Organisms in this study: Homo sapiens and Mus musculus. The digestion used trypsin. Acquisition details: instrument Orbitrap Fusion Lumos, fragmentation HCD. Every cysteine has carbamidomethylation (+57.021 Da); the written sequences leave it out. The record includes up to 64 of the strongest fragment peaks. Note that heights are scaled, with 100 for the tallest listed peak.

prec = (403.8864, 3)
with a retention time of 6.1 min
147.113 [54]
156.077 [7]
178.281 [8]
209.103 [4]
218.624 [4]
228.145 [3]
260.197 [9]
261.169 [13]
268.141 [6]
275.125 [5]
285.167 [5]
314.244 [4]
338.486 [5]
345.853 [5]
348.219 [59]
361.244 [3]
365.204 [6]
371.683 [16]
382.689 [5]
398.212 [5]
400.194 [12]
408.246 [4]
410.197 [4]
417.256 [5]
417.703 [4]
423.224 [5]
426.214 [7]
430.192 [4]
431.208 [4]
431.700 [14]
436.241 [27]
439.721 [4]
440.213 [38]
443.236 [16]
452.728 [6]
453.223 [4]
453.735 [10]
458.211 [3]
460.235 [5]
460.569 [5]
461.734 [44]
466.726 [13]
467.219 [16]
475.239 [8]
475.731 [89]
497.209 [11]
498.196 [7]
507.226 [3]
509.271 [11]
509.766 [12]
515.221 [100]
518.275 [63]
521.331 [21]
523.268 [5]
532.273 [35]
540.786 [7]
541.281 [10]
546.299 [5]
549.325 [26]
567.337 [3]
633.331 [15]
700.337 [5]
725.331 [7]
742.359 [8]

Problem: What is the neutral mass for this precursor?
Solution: Multiplying (m/z − 1.00728) by 3 gives a neutral mass of 1208.637 Da.

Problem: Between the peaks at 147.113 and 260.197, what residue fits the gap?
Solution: Difference 113.084, in line with leucine or isoleucine (L/I) (residue mass 113.084).

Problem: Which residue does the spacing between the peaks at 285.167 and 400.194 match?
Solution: The separation is 115.027, consistent with aspartate (D) at residue mass 115.027.

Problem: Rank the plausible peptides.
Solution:
1) QRDDARHAIK [99%]

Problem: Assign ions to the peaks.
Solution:
| m/z | ion |
|---|---|
| 147.113 | y1 |
| 209.103 | int(HA) |
| 228.145 | int(AR) |
| 260.197 | y2 |
| 268.141 | b2-NH3 |
| 285.167 | b2 |
| 348.219 | y6(2+) |
| 365.204 | int(ARH) |
| 371.683 | b6(2+) |
| 398.212 | prec-NH3(3+) |
| 400.194 | b3 |
| 431.208 | b7-H2O(2+) |
| 431.700 | b7-NH3(2+) |
| 436.241 | int(ARHA) |
| 440.213 | b7(2+) |
| 466.726 | b8-H2O(2+) |
| 467.219 | b8-NH3(2+) |
| 475.731 | b8(2+) |
| 497.209 | b4-H2O |
| 498.196 | b4-NH3 |
| 515.221 | b4 |
| 523.268 | b9-H2O(2+) |
| 532.273 | b9(2+) |
| 725.331 | b6-NH3 |
| 742.359 | b6 |

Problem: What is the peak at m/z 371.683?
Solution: m/z 371.683 is labelled b6(2+), which refers to the first 6 residues (QRDDAR), charge 2+.

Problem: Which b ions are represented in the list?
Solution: b2, b3, b4, b6, b7, b8 and b9.